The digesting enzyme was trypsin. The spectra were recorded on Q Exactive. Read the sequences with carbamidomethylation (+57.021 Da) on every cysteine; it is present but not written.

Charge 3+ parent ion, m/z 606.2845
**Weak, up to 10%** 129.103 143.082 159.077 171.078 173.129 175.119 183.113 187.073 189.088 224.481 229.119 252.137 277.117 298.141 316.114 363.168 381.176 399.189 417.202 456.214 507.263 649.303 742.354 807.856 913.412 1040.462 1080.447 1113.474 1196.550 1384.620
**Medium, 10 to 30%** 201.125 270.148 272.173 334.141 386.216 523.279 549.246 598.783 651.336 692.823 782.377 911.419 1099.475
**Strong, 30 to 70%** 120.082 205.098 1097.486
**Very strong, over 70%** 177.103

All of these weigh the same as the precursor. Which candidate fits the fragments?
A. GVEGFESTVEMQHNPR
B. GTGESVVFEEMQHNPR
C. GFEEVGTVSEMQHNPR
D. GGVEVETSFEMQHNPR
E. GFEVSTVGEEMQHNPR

E

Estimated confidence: high
Annotation: y1 (175.119) | y2 (272.173) | y3 (386.216) | y4 (523.279) | y5 (651.336) | y6 (782.377) | y7 (911.419) | y7(2+) (456.214) | y8 (1040.462) | y9 (1097.486) | y9(2+) (549.246) | y10 (1196.550) | y10(2+) (598.783) | y11(2+) (649.303) | y12 (1384.620) | y12(2+) (692.823) | y13(2+) (742.354) | b2 (205.098) | b3 (334.141) | y9-NH3 (1080.447) | a2 (177.103) | internal GE-CO (159.077) | internal ST-H2O (171.078) | internal TV-CO (173.129) | internal TV-H2O (183.113) | internal GE (187.073) | internal ST (189.088) | internal TV (201.125) | internal EV (229.119) | internal FE (277.117) | internal GEE (316.114) | internal EVST (417.202) | imm(F) (120.082)